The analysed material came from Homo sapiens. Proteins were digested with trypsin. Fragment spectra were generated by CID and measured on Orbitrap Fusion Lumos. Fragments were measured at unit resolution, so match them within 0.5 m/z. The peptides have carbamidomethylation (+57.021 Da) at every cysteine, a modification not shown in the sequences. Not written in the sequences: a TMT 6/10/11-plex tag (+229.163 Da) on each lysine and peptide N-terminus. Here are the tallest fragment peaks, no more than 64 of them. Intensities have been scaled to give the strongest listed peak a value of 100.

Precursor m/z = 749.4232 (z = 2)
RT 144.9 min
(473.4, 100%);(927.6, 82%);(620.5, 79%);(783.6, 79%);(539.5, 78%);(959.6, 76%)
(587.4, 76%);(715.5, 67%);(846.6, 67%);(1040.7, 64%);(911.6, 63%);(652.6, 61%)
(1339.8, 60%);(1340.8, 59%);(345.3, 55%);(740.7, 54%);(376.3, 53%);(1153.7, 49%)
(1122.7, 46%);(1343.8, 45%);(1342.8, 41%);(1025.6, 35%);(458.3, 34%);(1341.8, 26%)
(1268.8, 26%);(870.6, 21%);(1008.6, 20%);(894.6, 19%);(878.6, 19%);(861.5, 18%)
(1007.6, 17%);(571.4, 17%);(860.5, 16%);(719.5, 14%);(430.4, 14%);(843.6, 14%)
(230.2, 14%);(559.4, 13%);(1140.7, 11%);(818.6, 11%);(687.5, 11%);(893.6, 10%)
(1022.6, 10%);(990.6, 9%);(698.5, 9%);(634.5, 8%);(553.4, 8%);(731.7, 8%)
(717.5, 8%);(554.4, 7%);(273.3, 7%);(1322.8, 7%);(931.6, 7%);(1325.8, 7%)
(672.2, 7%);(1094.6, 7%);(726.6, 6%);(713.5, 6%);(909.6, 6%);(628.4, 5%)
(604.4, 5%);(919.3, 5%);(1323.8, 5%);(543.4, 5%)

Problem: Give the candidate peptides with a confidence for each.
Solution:
#1 DLEQMLYK, probability 99%

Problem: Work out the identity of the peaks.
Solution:
ion	m/z
b1	345.3
y1	376.3
a2	430.4
b2	458.3
y2	539.5
a3	559.4
b3	587.4
y3-H2O	634.5
y3	652.6
a4	687.5
b4-NH3	698.5
b4	715.5
prec-H2O(2+)	740.7
y4	783.6
a5	818.6
b5	846.6
y5-H2O	893.6
y5-NH3	894.6
y5	911.6
a6	931.6
b6	959.6
y6-H2O	1022.6
y6	1040.7
a7	1094.6
b7	1122.7
y7	1153.7

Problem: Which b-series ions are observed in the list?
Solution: b1, b2, b3, b4, b5, b6 and b7.